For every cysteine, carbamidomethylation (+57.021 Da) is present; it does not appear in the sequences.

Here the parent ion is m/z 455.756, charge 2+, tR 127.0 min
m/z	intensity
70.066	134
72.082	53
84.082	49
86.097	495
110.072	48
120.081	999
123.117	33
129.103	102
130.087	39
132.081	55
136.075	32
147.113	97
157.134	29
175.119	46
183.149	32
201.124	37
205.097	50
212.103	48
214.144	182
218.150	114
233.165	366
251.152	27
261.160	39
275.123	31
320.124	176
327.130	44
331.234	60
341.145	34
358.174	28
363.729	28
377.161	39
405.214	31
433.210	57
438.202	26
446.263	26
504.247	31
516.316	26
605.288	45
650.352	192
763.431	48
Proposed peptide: FLGFDLAK 99%
Modifications: none | Formula: C45H67N9O11 | Backbone bonds with an ion: 6 of 7 | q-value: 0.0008 | From protein: Succinate dehydrogenase cytochrome b560 subunit, mitochondrial (mev-1, P41956) | Position in protein: 136-143 | Protein's organism: Caenorhabditis elegans | Measured neutral mass: 909.497 Da | Residues the ladder does not order: G3-F4
Annotation: 84.082 [Imm-K-NH3] | 86.097 [Imm-L/I] | 120.081 [Imm-F] | 129.103 [y1-H2O] | 130.087 [y1-NH3] | 147.113 [y1] | 201.124 [y2-NH3] | 205.097 [internal GF] | 218.150 [y2] | 233.165 [a2] | 261.160 [b2] | 320.124 [internal GFD] | 331.234 [y3] | 433.210 [internal LGFD] | 446.263 [y4] | 650.352 [y6] | 763.431 [y7]

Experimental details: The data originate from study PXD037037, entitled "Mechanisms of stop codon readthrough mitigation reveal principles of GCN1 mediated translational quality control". The study covers Caenorhabditis elegans and Homo sapiens. Digestion of the proteins employed trypsin. Recorded with HCD fragmentation (instrument: Q Exactive HF).